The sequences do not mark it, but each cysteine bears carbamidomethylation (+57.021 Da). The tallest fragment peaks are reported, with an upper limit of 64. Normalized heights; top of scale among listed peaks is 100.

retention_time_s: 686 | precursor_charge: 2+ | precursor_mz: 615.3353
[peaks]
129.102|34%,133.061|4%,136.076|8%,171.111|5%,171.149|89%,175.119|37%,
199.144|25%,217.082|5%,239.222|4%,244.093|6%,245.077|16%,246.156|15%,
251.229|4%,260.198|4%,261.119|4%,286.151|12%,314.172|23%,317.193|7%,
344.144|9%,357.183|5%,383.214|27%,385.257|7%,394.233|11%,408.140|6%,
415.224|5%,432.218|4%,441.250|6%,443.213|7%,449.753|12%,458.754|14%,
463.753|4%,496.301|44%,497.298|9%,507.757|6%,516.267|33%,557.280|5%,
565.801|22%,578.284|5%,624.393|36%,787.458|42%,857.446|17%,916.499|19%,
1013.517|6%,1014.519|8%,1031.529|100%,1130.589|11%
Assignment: VVDEYKLHAR
Conf.: firm, 99%
Also possible: none in contention
Modified residues: none | Calculated monoisotopic mass: 1228.6564 Da | Share of listed intensity explained: 80% | Bonds covered: 9 of 9 | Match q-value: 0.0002
Identified fragments: 136.076 [Imm-Y]; 171.149 [a2+]; 175.119 [y1+]; 199.144 [b2+]; 217.082 [int. DE-CO]; 245.077 [int. DE]; 246.156 [y2+]; 314.172 [b3+]; 344.144 [int. VDE]; 383.214 [y3+]; 394.233 [y6++]; 408.140 [int. DEY]; 415.224 [b7-H2O++]; 443.213 [b4+]; 449.753 [y7-H2O++]; 458.754 [y7++]; 496.301 [y4+]; 507.757 [y8-NH3++]; 516.267 [y8++]; 565.801 [y9++]; 624.393 [y5+]; 787.458 [y6+]; 916.499 [y7+]; 1013.517 [y8-H2O+]; 1031.529 [y8+]; 1130.589 [y9+]

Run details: The proteins were cleaved with trypsin. Spectra from Q Exactive HF.